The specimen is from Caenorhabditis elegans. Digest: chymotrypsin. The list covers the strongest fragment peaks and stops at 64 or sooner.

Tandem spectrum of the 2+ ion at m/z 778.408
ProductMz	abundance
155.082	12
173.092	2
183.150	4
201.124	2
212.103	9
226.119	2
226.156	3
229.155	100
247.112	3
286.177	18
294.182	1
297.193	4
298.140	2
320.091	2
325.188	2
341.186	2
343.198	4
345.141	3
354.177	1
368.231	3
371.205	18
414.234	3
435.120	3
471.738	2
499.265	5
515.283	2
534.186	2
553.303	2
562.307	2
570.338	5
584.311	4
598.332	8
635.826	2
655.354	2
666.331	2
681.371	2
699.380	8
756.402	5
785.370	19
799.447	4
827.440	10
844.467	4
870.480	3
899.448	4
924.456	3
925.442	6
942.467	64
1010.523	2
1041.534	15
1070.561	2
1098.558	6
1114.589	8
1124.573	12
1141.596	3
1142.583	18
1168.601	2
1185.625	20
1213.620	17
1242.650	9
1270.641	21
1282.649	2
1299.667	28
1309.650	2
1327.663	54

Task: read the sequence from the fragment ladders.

The precursor's neutral mass is 1554.801 Da, given m/z 778.408 and charge 2+.

y series (read from the C-terminus; start 19.018, water plus a proton):
y2 229.155: +210.137 = possibly L/I + P
y3 286.177: +57.022 = G
y4 343.198: +57.021 = G
y5 414.234: +71.036 = A
y6 515.283: +101.049 = T
Remaining mass between the last y ion and MH+: 1040.53 = a stretch of undetermined residues

Beginning at a proton (1.007), read the b ions from the N-terminus:
b? 371.205: +370.198 = a stretch of undetermined residues
b? 499.265: +128.060 = Q
b? 598.332: +99.067 = V
b? 699.380: +101.048 = T
b? 756.402: +57.022 = G
b? 827.440: +71.038 = A
b? 942.467: +115.027 = D
b? 1041.534: +99.067 = V
b? 1142.583: +101.049 = T
b? 1213.620: +71.037 = A
b? 1270.641: +57.021 = G
b? 1327.663: +57.022 = G
Step from the last b ion to MH+ less water: 210.14 = possibly L/I + P

Partial sequence: [gap 370.198]QVTGADVTAGG[gap 210.137].

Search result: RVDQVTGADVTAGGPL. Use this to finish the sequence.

RVD accounts for the 370.198 gap (calc. 370.196).
PL accounts for the 210.137 gap (calc. 210.137).
The whole peptide comes to 1554.800 Da, against 1554.801 measured.

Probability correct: 99%
Fragment ions: internal GP (155.08); internal TA (173.09); internal VT (201.12); internal GGP (212.10); y2 (229.16); y3 (286.18); y4-H2O (325.19); y4 (343.20); internal TGAD (345.14); b3-NH3 (354.18); b3 (371.21); y5 (414.23); b9^2+ (471.74); b4 (499.27); y6 (515.28); a5 (570.34); b5 (598.33); b13^2+ (635.83); b6-H2O (681.37); b6 (699.38); b7 (756.40); a8 (799.45); b8 (827.44); b9-H2O (924.46); b9-NH3 (925.44); b9 (942.47); b10 (1041.53); a11 (1114.59); b11-H2O (1124.57); b11 (1142.58); a12 (1185.63); b12 (1213.62); a13 (1242.65); b13 (1270.64); a14 (1299.67); b14-H2O (1309.65); b14 (1327.66)